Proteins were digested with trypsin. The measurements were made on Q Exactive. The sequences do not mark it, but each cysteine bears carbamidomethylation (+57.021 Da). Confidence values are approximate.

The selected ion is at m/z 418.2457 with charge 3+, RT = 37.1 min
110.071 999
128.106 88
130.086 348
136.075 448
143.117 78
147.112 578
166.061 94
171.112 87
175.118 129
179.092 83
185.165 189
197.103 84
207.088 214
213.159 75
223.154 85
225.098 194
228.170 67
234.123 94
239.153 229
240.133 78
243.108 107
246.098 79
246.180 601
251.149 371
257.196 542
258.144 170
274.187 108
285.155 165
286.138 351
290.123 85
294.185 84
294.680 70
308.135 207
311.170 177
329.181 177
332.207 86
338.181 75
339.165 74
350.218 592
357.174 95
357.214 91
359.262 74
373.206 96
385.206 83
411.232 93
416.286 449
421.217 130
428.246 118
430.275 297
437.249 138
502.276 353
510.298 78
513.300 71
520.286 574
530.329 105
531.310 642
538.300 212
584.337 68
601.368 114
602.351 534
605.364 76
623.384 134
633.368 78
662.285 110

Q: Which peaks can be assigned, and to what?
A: 110.07 Imm-H | 130.09 y(1)-NH3 | 143.12 internal-GL-CO | 147.11 y(1) | 171.11 internal-GL | 185.17 a(2) | 197.10 internal-HS-CO | 207.09 internal-HS-H2O | 213.16 b(2) | 223.15 internal-LH-CO | 225.10 internal-HS | 228.17 y(2)-H2O | 246.18 y(2) | 251.15 internal-LH | 286.14 internal-N[Deamidated]GL | 332.21 b(3)-H2O | 338.18 internal-LHS | 350.22 b(3) | 357.17 internal-IAN[Deamidated]G | 359.26 y(3) | 373.21 internal-STIA | 385.21 internal-N[Deamidated]GLV | 416.29 y(4) | 437.25 b(4) | 510.30 a(5) | 520.29 b(5)-H2O | 531.31 y(5) | 538.30 b(5) | 602.35 y(6) | 633.37 b(6)-H2O

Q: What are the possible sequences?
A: VLHSTIAN[Deamidated]GLVK, probability 0.99

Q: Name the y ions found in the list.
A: y1, y2, y3, y4, y5 and y6.